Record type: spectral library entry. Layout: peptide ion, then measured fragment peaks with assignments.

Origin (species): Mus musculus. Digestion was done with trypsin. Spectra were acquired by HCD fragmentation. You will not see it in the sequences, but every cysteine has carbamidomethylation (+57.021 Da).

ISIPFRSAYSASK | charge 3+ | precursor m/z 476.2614
128.107 = 6%
129.102 = 59% = y1-H2O
130.086 = 36% = y1-NH3
136.076 = 14% = immonium Y
147.113 = 46% = y1
173.129 = 100% = a2
183.113 = 9% = b2-H2O
199.108 = 6%
201.123 = 35% = b2
216.134 = 20% = y2-H2O
217.133 = 7%
234.145 = 57% = y2
305.182 = 11% = y3
347.687 = 6%
384.202 = 9%
392.214 = 10% = y4
401.229 = 6% = int. PFR
405.201 = 6%
548.283 = 12% = y10-H2O(2+)
548.778 = 14% = y10-NH3(2+)
557.288 = 100% = y10(2+)
559.298 = 7% = int. PFRSA
613.830 = 13% = y11(2+)
657.346 = 20% = y12(2+)
722.362 = 13% = int. PFRSAY
791.383 = 14%
809.394 = 18%
852.436 = 31%
880.431 = 26%
922.475 = 7%
939.466 = 13%
949.452 = 8%
965.521 = 7%
967.463 = 19%
985.474 = 14%
1052.552 = 14%
1080.547 = 11%
1096.552 = 7% = y10-NH3
1113.568 = 39% = y10
1139.585 = 7%
Match confidence: 0.99

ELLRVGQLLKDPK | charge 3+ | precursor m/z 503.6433
102.055 = 6% = a1
110.072 = 11%
120.081 = 26%
129.102 = 100% = y1-H2O
130.086 = 24% = y1-NH3
131.082 = 6%
139.087 = 6%
147.113 = 45% = y1
159.113 = 8%
185.165 = 7%
215.139 = 16% = a2
226.119 = 9%
226.155 = 20% = y2-H2O
240.134 = 12%
244.130 = 7% = int. KD
244.166 = 96% = y2
356.216 = 20% = b3
357.178 = 6%
357.213 = 9% = int. LKD
391.161 = 6%
404.743 = 6%
453.269 = 10%
488.806 = 21%
494.309 = 6% = b4-H2O
618.312 = 7%
619.309 = 9%
624.377 = 9% = b11-H2O(2+)
633.382 = 17% = b11(2+)
636.335 = 11%
749.419 = 21%
778.456 = 8% = b7-H2O
796.467 = 20% = b7
848.486 = 6%
863.547 = 6%
881.556 = 16% = a8
909.551 = 19% = b8
994.641 = 11% = a9
1022.636 = 13% = b9
1023.634 = 13% = b9+i
1039.660 = 6%
Match confidence: 0.99

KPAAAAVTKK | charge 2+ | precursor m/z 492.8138
101.108 = 7% = a1
110.072 = 9%
129.102 = 100% = y1-H2O
130.086 = 25% = y1-NH3
141.102 = 12% = int. PA-CO
147.113 = 31% = y1
169.097 = 15% = int. PA
186.124 = 3%
209.129 = 3% = b2-NH3
212.140 = 3% = int. TK-H2O
214.119 = 6% = int. AAA
226.155 = 9% = b2
230.150 = 26% = int. TK
240.134 = 19% = int. PAA
262.155 = 5%
275.208 = 12% = y2
279.182 = 7% = b3-H2O
285.155 = 6% = int. AAAA
297.192 = 3% = b3
311.172 = 16% = int. PAAA
313.187 = 7% = int. AAAV
354.213 = 6%
376.255 = 14% = y3
378.142 = 2%
382.209 = 28% = int. PAAAA
384.224 = 3%
428.766 = 23% = y9(2+)
453.281 = 5%
475.323 = 7% = y4
481.276 = 9% = int. PAAAAV
483.809 = 6% = precursor-H2O(2+)
510.305 = 3% = b6
546.361 = 7% = y5
609.373 = 11% = b7
617.399 = 6% = y6
688.434 = 18% = y7
710.419 = 9% = b8
759.472 = 23% = y8
838.512 = 6% = b9
856.526 = 40% = y9
Match confidence: 0.99